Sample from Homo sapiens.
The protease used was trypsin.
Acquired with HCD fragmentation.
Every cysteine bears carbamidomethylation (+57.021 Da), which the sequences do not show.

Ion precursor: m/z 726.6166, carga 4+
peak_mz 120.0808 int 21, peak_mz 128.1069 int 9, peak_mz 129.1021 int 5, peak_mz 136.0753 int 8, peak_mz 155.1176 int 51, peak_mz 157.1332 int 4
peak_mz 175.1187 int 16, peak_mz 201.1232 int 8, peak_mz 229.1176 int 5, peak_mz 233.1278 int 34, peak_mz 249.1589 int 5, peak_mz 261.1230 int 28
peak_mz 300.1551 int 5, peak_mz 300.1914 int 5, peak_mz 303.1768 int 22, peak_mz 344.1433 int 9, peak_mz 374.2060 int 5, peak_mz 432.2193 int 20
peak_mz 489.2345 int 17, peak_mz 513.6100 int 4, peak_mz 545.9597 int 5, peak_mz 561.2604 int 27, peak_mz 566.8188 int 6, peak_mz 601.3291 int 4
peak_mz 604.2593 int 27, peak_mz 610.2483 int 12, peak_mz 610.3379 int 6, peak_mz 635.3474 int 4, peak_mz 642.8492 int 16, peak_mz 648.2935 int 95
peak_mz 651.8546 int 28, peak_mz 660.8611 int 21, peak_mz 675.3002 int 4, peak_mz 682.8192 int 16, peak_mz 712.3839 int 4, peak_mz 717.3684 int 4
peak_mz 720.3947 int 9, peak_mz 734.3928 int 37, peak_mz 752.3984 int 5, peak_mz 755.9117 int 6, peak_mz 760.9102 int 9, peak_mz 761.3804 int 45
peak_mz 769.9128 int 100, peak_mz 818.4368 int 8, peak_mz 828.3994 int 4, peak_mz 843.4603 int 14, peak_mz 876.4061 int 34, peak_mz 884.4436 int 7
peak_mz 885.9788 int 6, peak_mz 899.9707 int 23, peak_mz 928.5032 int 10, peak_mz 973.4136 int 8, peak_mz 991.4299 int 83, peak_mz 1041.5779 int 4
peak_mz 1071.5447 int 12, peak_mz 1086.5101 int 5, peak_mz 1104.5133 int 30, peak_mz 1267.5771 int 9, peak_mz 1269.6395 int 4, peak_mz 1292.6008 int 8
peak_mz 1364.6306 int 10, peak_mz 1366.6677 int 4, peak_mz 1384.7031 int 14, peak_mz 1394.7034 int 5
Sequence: [Acetyl]-IIKDHLLEESTFAPYIDDLSEEQR
Assignment confidence: fairly confident, 90%
Molecular formula: C129H199N31O45 | Share of listed intensity explained: 55% | Backbone bonds with an ion: 11 of 23 | Source protein: Reticulon-1 (RTN1, Q16799) | Position in protein: 249-272 | Neutral mass: 2902.437 Da | Order taken from the database: I1-A13
Explained peaks:
peak_mz 120.0808 int 21 ion imm. F, peak_mz 128.1069 int 9 ion a1, peak_mz 129.1021 int 5 ion ?, peak_mz 136.0753 int 8 ion imm. Y, peak_mz 155.1176 int 51 ion ?, peak_mz 157.1332 int 4 ion ?
peak_mz 175.1187 int 16 ion y1, peak_mz 201.1232 int 8 ion LS internal, peak_mz 229.1176 int 5 ion ID internal, peak_mz 233.1278 int 34 ion PY-CO internal, peak_mz 249.1589 int 5 ion ?, peak_mz 261.1230 int 28 ion PY internal
peak_mz 300.1551 int 5 ion ?, peak_mz 300.1914 int 5 ion ?, peak_mz 303.1768 int 22 ion y2, peak_mz 344.1433 int 9 ion IDD internal, peak_mz 374.2060 int 5 ion PYI internal, peak_mz 432.2193 int 20 ion y3
peak_mz 489.2345 int 17 ion PYID internal, peak_mz 513.6100 int 4 ion ?, peak_mz 545.9597 int 5 ion ?, peak_mz 561.2604 int 27 ion y4, peak_mz 566.8188 int 6 ion ?, peak_mz 601.3291 int 4 ion ?
peak_mz 604.2593 int 27 ion PYIDD internal, peak_mz 610.2483 int 12 ion ?, peak_mz 610.3379 int 6 ion ?, peak_mz 635.3474 int 4 ion ?, peak_mz 642.8492 int 16 ion ?, peak_mz 648.2935 int 95 ion y5
peak_mz 651.8546 int 28 ion ?, peak_mz 660.8611 int 21 ion ?, peak_mz 675.3002 int 4 ion ?, peak_mz 682.8192 int 16 ion y11++, peak_mz 712.3839 int 4 ion ?, peak_mz 717.3684 int 4 ion ?
peak_mz 720.3947 int 9 ion ?, peak_mz 734.3928 int 37 ion ?, peak_mz 752.3984 int 5 ion ?, peak_mz 755.9117 int 6 ion ?, peak_mz 760.9102 int 9 ion ?, peak_mz 761.3804 int 45 ion y6
peak_mz 769.9128 int 100 ion ?, peak_mz 818.4368 int 8 ion ?, peak_mz 828.3994 int 4 ion ?, peak_mz 843.4603 int 14 ion ?, peak_mz 876.4061 int 34 ion y7, peak_mz 884.4436 int 7 ion ?
peak_mz 885.9788 int 6 ion ?, peak_mz 899.9707 int 23 ion ?, peak_mz 928.5032 int 10 ion ?, peak_mz 973.4136 int 8 ion y8-H2O, peak_mz 991.4299 int 83 ion y8, peak_mz 1041.5779 int 4 ion ?
peak_mz 1071.5447 int 12 ion ?, peak_mz 1086.5101 int 5 ion y9-H2O, peak_mz 1104.5133 int 30 ion y9, peak_mz 1267.5771 int 9 ion y10, peak_mz 1269.6395 int 4 ion ?, peak_mz 1292.6008 int 8 ion ?
peak_mz 1364.6306 int 10 ion y11, peak_mz 1366.6677 int 4 ion ?, peak_mz 1384.7031 int 14 ion ?, peak_mz 1394.7034 int 5 ion ?